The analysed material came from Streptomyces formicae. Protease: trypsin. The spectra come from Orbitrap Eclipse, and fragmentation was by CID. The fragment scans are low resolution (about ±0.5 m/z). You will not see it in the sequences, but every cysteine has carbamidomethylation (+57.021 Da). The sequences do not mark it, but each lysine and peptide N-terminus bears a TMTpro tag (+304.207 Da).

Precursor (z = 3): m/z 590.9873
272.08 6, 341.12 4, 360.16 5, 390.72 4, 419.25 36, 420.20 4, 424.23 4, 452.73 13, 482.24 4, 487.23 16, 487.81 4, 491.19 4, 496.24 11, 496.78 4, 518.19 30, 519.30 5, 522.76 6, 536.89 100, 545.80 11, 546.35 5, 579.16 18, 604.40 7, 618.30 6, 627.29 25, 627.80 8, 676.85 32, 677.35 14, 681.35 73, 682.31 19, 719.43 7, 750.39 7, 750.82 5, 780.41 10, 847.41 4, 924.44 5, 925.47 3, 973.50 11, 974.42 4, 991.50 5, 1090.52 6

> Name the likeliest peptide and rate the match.
* WLDQGSVYVFPR (confidence 0.99)

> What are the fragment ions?
y2 +PR 272.08
y3 +F 419.25
y4 +V 518.19
y5 +Y 681.35
y5²⁺ 341.12
y6 +V 780.41
y6²⁺ 390.72
y8 +GS 924.44
b1 +W 491.19
b2 +L 604.40
b3 +D 719.43
b4 +Q 847.41
b5²⁺ +G 452.73
b6 +S 991.50
b6²⁺ 496.24
b7 +V 1090.52
b7²⁺ 545.80
b8²⁺ +Y 627.29
b9²⁺ +V 676.85
b10²⁺ +F 750.39
b6-H2O 973.50
b6-H2O²⁺ 487.23
b7-H2O²⁺ 536.89
b8-H2O²⁺ 618.30
y3 M+1 420.20
y4 M+1 519.30
y5 M+1 682.31
y8 M+1 925.47

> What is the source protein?
Acyl carrier protein (KY5_7991, A0A291QMS7), residues 143 to 154.

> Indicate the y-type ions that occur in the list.
y2, y3, y4, y5, y6 and y8.

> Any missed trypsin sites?
Count: 0.